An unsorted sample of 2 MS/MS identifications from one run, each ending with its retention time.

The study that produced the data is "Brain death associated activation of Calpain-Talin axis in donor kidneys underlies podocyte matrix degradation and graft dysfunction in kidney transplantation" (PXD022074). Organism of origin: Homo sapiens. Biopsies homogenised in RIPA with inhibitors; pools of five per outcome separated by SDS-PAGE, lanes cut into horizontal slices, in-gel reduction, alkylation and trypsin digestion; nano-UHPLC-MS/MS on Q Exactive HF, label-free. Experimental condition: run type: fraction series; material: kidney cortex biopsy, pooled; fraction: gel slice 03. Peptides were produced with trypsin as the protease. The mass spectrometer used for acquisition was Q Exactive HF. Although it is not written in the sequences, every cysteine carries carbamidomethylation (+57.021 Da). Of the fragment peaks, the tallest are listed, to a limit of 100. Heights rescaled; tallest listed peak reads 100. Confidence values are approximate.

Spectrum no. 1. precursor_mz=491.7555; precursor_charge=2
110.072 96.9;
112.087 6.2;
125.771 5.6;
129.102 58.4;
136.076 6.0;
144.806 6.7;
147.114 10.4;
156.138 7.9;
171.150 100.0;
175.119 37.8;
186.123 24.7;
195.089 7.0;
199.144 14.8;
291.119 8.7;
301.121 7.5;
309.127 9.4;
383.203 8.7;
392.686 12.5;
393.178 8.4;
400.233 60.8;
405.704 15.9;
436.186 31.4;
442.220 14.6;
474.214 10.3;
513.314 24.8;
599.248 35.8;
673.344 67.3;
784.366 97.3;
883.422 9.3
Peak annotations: y1-H2O = 129.10, imm. Y = 136.08, y1 = 147.11, a2 = 171.15, int GK = 186.12, b2 = 199.14, y6++ = 392.69, y3 = 436.19, y7++ = 442.22, y4 = 599.25, y6 = 784.37
Peptide call: VVGKYCEK, probability 0.99
RT (min): 20.9

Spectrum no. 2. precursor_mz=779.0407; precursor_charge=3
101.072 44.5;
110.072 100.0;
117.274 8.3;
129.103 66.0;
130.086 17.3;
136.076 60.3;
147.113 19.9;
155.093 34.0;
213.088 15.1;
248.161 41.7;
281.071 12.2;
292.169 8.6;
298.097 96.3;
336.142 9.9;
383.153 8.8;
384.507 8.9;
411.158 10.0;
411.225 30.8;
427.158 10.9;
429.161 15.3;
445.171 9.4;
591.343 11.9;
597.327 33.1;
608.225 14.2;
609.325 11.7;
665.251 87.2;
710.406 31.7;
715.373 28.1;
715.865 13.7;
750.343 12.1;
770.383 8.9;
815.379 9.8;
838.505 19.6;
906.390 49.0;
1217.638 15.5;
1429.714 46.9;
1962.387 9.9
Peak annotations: imm. Q = 101.07, imm. H = 110.07, y1-H2O = 129.10, y1-NH3 = 130.09, imm. Y = 136.08, y1 = 147.11, int PD = 213.09, y2 = 248.16, b2 = 298.10, y3 = 411.23, b3-H2O = 427.16, int PDSE = 429.16, b3 = 445.17, y5 = 597.33, b4 = 608.23, y10++ = 609.33, b5 = 665.25, y6 = 710.41, y12++ = 715.37, y13-H2O++ = 770.38, y7 = 838.51, b7 = 906.39, y10 = 1217.64, y12 = 1429.71
Peptide call: HCFYGLQPDSEYKISVYTK, probability 0.99
RT (min): 93.8